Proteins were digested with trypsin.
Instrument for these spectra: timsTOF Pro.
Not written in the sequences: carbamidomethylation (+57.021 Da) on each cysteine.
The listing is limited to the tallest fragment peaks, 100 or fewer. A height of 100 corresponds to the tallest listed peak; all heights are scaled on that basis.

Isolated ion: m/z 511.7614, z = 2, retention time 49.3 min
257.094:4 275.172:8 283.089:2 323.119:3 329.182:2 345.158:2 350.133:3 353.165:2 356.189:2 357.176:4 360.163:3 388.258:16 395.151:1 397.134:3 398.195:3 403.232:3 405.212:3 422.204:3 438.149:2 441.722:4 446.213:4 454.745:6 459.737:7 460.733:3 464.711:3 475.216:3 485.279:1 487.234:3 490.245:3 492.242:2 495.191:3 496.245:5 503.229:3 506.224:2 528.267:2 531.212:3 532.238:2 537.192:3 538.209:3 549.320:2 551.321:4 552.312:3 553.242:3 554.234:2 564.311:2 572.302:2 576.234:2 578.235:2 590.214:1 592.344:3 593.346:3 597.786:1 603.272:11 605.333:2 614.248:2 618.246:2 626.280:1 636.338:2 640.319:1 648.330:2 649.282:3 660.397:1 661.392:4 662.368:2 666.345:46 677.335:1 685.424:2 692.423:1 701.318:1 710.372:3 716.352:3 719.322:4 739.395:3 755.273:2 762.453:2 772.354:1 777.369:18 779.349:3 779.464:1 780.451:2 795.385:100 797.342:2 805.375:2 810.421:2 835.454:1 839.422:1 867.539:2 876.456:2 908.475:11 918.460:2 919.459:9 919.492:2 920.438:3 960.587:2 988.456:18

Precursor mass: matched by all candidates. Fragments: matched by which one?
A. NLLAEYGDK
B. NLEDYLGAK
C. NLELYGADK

B

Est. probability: 99%
What each peak is: 275.17 y3, 329.18 a3, 357.18 b3, 388.26 y4, 398.20 y7^2+, 405.21 internal YLGA, 454.75 y8^2+, 551.32 y5, 618.25 b5-NH3, 648.33 y6-H2O, 666.35 y6, 777.37 y7-H2O, 795.39 y7, 805.38 b7, 908.48 y8